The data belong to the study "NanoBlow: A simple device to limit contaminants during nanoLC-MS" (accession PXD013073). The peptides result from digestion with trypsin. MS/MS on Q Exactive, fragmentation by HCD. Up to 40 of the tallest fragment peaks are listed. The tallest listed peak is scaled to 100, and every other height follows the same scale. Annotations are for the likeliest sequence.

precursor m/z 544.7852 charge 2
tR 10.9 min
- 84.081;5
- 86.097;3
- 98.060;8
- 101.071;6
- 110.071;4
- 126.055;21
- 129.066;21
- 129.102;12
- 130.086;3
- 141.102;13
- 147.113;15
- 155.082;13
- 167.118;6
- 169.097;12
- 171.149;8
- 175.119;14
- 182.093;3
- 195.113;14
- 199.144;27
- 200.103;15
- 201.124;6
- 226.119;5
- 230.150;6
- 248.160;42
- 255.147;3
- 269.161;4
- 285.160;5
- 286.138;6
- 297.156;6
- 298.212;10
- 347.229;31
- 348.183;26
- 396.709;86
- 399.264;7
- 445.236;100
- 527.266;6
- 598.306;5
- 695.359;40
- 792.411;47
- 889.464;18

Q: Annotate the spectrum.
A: y1 +R = 175.119; y5 = 527.266; y6 +A = 598.306; y7 +P = 695.359; y7²⁺ = 348.183; y8 +P = 792.411; y8²⁺ = 396.709; y9 +P = 889.464; y9²⁺ = 445.236; b2 +GA = 129.066; b3 +A = 200.103; b4 +P = 297.156; b3-H2O = 182.093; a2 = 101.071; a4 = 269.161; int(AP-CO) = 141.102; int(PP-CO) = 167.118; int(AP) = 169.097; int(PP) = 195.113; imm H = 110.071

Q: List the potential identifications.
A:
* GAAPPPAASGHR (confidence 0.99)

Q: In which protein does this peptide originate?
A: Microtubule-associated protein 1A (Map1a, Q9QYR6), residues 510 to 521.

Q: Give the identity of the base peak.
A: The m/z 445.236 peak is y9²⁺, meaning the last 9 residues (PPPAASGHR), charge 2+.

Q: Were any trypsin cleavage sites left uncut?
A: It has none.

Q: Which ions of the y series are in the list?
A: y1, y5, y6, y7, y8 and y9.